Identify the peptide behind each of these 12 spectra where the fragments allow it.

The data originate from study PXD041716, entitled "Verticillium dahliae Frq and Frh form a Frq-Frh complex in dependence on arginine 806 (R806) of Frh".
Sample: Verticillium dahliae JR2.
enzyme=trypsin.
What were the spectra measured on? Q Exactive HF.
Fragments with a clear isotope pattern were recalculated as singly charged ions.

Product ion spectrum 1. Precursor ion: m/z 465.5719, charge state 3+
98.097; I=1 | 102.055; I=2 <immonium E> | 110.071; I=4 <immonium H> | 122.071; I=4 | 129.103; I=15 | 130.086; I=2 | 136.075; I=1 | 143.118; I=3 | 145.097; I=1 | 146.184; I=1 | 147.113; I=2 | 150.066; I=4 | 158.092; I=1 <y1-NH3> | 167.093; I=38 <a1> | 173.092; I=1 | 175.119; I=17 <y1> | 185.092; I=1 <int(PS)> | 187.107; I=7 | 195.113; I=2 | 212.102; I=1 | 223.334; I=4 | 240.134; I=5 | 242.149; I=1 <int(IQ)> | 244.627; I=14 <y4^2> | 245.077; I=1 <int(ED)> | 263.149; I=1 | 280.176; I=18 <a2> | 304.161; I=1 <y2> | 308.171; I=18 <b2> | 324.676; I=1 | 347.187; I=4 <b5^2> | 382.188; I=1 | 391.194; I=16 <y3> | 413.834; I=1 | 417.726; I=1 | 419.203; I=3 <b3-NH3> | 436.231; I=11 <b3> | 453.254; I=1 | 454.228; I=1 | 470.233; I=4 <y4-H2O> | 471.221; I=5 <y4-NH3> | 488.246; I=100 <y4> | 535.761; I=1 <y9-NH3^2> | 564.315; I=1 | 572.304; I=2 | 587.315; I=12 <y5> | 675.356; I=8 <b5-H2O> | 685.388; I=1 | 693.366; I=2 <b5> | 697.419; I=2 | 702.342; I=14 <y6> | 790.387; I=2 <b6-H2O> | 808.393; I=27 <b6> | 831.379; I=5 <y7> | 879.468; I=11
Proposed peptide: [Carbamidomethyl]-HIQKEDVPSER (medium); H[Carbamidomethyl]IQKEDVPSER (very low)
Measured neutral mass: 1393.694 Da

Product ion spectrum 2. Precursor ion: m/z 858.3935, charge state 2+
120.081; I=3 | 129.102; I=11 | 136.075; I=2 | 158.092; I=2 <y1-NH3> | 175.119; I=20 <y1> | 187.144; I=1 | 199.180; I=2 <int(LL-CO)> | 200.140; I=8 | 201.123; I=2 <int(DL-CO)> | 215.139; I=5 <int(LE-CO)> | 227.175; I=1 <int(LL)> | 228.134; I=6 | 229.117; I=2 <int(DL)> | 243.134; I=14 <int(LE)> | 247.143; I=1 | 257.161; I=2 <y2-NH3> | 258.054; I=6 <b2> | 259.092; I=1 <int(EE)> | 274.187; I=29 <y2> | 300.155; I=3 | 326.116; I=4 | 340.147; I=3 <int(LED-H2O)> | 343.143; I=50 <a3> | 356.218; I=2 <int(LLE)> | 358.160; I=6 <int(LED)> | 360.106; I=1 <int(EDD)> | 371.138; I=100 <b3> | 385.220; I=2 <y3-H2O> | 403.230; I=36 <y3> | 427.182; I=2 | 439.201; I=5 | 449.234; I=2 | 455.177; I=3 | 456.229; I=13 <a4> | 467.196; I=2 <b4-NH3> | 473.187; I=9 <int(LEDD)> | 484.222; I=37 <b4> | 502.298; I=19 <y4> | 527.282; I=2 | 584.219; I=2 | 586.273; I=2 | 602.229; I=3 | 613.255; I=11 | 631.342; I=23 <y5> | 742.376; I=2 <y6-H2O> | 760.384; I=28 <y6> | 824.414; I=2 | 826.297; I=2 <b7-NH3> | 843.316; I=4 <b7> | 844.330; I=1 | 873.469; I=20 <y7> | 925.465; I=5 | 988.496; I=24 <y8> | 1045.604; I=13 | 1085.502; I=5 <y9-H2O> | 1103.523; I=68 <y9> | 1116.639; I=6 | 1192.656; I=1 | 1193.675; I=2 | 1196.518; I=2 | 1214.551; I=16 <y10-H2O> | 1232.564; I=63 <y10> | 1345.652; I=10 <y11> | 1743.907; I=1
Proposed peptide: C[Carbamidomethyl]N[Ammonia-loss]LLEDDLEEVEVR (medium)
Measured neutral mass: 1714.772 Da

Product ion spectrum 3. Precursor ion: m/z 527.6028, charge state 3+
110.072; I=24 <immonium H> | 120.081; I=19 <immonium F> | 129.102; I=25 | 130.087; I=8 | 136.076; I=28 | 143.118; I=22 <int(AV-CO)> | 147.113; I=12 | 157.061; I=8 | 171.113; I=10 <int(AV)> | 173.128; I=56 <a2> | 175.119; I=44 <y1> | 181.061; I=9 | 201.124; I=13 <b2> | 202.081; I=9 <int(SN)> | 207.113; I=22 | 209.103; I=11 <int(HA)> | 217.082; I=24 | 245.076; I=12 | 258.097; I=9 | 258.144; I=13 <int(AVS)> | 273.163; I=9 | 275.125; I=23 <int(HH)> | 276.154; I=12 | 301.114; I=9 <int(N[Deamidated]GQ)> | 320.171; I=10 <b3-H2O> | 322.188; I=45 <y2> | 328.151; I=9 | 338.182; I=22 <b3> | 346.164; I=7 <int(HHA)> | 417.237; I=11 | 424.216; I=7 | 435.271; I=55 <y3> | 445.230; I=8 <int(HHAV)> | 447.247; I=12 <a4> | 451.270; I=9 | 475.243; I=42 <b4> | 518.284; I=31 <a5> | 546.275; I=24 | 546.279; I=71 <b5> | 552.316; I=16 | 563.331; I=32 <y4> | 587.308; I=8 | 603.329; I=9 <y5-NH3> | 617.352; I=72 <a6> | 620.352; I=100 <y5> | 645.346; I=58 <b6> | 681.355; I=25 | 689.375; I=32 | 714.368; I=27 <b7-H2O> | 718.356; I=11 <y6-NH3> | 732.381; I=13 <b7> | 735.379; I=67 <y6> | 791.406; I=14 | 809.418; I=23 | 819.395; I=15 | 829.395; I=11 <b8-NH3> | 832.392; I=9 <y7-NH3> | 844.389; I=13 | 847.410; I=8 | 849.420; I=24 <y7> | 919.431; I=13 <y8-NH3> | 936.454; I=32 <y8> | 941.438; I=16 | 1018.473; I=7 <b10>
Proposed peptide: SLHHAVSNN[Deamidated]GQIFR (high)
Bond coverage: 12 of 13; Measured neutral mass: 1579.787 Da

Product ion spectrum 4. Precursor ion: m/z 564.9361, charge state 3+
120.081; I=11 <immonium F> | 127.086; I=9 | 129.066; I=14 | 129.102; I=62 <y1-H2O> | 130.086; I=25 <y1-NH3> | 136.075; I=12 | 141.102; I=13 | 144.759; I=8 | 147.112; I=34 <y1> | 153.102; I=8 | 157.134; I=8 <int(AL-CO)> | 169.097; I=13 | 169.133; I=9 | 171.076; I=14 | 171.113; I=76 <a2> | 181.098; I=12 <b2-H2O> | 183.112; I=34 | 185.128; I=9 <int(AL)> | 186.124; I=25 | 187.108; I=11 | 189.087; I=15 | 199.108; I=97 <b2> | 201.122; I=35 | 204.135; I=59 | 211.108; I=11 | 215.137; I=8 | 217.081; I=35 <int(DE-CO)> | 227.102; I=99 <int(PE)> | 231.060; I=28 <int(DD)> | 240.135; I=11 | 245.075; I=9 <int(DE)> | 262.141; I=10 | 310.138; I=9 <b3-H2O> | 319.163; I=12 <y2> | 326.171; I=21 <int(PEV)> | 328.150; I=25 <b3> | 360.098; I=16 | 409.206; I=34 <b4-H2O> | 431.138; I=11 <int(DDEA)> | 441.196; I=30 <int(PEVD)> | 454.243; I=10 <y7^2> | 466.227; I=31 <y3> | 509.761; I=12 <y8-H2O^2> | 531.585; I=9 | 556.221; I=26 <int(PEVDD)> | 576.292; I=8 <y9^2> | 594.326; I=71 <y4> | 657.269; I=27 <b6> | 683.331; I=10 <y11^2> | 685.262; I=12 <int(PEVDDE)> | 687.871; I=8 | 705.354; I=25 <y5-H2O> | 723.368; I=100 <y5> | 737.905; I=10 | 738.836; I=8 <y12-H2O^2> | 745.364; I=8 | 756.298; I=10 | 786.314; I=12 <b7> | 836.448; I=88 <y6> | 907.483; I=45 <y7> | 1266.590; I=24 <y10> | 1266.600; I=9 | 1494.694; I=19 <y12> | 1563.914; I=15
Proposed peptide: TPEVDDEALEKFD[Carbamidomethyl]K (low); TPEVDDEALEK[Carbamidomethyl]FDK (very low)
Measured neutral mass: 1691.786 Da

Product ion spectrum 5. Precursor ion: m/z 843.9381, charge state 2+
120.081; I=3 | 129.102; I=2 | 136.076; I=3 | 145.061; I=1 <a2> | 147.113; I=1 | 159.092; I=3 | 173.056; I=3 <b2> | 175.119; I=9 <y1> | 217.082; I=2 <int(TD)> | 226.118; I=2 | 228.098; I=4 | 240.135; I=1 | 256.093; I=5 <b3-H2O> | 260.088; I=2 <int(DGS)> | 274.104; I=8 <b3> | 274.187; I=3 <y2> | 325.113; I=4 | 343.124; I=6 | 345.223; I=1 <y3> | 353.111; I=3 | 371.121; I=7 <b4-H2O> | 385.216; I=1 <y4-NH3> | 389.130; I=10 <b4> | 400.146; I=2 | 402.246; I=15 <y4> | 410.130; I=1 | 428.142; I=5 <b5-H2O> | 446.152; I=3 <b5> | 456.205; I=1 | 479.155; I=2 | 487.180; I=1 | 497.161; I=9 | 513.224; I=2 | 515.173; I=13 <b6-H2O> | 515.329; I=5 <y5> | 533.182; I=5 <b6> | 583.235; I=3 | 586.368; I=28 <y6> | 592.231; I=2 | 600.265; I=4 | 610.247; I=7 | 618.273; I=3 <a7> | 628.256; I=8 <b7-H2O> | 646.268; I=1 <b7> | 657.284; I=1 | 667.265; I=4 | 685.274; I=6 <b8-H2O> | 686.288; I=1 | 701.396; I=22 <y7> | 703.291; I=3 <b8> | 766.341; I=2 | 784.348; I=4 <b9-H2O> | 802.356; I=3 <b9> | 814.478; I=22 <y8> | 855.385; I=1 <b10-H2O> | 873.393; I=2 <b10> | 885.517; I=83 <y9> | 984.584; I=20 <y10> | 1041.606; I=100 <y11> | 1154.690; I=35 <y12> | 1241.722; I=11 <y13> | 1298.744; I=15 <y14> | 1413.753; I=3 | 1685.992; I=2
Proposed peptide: N[Deamidated]GTDGSLGVAIDAIGAVR (high)
Bond coverage: 16 of 17; Measured neutral mass: 1685.862 Da

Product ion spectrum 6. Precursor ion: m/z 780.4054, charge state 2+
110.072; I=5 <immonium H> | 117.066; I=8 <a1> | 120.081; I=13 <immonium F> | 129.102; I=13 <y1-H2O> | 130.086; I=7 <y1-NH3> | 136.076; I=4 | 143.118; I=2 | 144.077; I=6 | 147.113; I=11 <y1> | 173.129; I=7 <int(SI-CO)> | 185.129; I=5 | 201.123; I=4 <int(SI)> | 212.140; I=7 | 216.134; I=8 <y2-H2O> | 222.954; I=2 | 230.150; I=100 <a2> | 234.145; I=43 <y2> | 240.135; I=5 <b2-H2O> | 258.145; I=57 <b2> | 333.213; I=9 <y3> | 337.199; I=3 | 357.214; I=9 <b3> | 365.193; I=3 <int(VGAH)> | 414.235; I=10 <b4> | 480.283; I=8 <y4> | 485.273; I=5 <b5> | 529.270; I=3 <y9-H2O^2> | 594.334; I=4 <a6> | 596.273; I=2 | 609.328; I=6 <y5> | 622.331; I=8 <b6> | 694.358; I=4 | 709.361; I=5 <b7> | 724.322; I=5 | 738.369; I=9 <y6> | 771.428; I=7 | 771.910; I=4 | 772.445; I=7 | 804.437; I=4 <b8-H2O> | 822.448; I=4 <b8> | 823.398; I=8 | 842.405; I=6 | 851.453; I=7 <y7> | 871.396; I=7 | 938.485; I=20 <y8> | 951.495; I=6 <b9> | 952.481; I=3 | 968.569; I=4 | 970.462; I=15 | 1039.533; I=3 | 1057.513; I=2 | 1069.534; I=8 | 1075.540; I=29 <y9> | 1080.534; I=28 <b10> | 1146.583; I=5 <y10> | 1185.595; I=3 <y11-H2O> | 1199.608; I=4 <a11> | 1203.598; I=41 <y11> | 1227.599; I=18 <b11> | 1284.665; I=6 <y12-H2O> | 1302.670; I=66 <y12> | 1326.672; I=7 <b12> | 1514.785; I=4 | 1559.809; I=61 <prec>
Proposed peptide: [Carbamidomethyl]-SIVGAHSIEEFVSK (low)
Measured neutral mass: 1558.796 Da

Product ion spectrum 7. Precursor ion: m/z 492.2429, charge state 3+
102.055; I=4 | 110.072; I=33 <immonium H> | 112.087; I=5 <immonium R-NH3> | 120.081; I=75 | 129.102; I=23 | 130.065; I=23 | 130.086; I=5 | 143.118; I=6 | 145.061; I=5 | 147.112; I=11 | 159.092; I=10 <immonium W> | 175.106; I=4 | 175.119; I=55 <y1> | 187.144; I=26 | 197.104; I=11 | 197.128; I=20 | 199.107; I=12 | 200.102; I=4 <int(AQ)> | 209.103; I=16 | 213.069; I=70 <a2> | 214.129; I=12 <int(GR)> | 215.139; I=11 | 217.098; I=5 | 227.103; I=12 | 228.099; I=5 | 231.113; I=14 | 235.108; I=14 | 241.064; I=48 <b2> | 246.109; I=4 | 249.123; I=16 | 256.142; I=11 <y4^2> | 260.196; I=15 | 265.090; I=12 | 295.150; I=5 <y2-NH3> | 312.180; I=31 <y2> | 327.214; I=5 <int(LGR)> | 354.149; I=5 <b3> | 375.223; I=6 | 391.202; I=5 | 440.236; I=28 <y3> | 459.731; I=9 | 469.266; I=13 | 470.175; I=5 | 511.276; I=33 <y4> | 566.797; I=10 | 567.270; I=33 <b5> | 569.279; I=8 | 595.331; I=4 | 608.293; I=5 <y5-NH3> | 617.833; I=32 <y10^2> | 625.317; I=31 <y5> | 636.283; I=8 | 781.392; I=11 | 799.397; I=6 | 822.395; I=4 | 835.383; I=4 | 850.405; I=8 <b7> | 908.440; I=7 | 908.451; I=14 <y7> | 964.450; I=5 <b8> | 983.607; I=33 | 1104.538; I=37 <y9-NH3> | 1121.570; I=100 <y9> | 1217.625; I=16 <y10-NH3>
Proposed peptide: C[Pyro-carbamidomethyl]PLGRPWNAQHR (medium)
Measured neutral mass: 1473.707 Da

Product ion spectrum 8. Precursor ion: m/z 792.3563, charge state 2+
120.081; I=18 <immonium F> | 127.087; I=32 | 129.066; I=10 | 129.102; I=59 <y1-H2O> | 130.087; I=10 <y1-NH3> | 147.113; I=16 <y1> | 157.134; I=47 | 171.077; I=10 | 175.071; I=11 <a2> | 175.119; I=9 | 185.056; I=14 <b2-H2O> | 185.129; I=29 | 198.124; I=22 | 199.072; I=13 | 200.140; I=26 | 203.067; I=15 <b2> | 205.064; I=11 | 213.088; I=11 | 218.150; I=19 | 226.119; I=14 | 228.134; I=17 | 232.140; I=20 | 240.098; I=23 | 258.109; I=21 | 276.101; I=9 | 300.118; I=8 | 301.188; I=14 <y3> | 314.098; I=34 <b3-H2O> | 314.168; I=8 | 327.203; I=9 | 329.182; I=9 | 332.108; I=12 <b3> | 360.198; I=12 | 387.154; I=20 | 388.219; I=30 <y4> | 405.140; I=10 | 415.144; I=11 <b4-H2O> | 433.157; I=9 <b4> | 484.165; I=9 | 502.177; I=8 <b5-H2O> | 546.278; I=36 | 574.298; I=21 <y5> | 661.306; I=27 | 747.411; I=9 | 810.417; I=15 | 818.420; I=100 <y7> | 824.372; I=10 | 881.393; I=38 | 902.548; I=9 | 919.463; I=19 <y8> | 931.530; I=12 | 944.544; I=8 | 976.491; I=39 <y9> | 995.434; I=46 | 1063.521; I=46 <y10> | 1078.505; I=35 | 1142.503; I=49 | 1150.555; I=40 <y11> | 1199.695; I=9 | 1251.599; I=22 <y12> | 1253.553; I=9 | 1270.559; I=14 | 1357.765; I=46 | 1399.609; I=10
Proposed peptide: DSETSSGTPFWSGPK with an M+1 precursor (high)
Bond coverage: 11 of 14; Measured neutral mass: 1582.698 Da (M+1 peak)

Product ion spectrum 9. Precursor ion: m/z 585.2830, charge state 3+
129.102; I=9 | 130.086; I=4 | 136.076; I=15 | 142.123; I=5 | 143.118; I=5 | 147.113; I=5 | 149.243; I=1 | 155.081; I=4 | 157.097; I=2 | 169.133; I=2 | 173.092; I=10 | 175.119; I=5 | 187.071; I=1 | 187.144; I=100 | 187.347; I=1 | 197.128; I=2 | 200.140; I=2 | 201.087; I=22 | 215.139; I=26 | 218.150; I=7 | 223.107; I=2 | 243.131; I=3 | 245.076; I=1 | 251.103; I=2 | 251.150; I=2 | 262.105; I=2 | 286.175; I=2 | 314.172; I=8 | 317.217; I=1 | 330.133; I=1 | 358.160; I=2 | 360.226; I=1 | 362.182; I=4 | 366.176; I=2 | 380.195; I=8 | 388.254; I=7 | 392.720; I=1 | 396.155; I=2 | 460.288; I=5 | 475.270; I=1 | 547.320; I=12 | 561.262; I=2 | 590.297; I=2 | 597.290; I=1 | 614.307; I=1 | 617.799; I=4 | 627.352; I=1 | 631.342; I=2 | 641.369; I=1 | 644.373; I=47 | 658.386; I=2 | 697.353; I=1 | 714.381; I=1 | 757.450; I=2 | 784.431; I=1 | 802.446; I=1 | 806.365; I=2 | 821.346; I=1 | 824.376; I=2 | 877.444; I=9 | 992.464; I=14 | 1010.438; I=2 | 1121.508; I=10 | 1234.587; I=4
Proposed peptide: no reliable match
Measured neutral mass: 1752.827 Da

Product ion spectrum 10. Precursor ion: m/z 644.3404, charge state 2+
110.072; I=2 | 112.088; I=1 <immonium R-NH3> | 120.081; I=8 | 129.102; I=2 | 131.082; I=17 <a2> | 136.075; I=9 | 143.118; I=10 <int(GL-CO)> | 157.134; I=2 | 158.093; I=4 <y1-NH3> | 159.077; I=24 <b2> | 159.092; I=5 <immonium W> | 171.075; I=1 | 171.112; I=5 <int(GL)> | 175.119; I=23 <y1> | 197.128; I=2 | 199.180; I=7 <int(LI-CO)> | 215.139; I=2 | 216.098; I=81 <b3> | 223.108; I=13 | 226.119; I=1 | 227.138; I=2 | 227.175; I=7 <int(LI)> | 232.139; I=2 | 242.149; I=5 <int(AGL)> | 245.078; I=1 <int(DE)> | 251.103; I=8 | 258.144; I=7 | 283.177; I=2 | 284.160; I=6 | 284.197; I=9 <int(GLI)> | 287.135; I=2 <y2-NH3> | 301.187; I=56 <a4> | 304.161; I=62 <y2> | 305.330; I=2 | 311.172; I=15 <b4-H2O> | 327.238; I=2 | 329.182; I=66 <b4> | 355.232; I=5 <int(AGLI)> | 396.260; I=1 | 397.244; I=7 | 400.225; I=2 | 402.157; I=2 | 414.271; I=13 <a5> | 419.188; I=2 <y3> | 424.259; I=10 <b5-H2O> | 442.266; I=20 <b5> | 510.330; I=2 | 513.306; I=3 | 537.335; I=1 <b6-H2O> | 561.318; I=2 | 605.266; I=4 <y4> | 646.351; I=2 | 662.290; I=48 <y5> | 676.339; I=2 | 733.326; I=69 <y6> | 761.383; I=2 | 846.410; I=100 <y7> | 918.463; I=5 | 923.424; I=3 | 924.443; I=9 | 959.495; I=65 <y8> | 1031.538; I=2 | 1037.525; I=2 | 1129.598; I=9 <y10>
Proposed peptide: SAGLIIAGWDER (high)
Bond coverage: 10 of 11; Measured neutral mass: 1286.666 Da; Specificity: one end was not made by the enzyme

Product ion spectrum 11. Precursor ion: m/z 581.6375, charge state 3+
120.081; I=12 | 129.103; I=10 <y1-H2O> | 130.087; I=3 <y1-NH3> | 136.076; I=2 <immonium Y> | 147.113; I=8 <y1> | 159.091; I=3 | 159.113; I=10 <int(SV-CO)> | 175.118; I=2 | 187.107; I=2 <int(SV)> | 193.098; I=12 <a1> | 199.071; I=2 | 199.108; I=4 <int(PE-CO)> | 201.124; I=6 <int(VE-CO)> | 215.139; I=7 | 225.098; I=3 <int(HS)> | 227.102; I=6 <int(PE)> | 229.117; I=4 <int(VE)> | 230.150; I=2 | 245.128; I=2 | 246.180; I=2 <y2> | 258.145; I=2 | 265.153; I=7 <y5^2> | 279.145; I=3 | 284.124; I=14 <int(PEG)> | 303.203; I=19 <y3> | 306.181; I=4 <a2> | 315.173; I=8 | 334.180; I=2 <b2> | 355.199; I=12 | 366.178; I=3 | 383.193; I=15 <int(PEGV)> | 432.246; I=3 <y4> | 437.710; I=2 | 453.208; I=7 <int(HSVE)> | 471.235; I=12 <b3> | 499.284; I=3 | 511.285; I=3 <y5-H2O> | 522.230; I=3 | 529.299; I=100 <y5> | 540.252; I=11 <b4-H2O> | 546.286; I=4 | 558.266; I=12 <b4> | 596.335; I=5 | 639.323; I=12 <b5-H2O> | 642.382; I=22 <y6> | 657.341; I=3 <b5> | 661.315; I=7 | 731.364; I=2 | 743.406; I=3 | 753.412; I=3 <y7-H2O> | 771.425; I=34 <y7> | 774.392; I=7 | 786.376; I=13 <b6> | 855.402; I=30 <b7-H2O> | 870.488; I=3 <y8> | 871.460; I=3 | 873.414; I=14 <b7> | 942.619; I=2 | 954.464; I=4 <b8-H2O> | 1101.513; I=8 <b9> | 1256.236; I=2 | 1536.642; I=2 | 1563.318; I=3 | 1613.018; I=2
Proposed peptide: [Carbamidomethyl]-YIHSVESVEIPEGVK (medium)
Measured neutral mass: 1741.891 Da

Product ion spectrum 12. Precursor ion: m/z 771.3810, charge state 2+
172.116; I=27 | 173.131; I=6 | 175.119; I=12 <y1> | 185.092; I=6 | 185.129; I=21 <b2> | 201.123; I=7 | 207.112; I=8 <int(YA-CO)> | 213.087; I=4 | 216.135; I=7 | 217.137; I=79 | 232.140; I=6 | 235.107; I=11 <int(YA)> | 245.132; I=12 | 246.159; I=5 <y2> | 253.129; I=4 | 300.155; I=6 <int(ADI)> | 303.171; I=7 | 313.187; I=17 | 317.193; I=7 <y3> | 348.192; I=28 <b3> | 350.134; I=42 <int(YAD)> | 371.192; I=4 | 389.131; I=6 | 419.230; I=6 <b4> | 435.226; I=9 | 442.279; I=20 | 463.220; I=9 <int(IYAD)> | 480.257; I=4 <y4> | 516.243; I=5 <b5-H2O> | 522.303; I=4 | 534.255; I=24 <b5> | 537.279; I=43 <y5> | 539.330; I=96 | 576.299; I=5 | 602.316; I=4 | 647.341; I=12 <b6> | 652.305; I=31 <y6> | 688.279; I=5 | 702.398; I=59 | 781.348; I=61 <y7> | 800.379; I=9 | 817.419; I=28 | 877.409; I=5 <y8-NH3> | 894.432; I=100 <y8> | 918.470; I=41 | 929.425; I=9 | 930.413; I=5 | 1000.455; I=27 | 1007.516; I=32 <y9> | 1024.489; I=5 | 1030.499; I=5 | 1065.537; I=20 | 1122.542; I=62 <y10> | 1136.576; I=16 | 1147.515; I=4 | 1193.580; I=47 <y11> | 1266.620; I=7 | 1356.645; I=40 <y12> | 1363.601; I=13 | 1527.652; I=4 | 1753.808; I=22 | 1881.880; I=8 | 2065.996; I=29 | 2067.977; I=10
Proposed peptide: AIYADILEDGYAAR with an M+1 precursor (fairly high)
Bond coverage: 12 of 13; Measured neutral mass: 1540.747 Da (M+1 peak)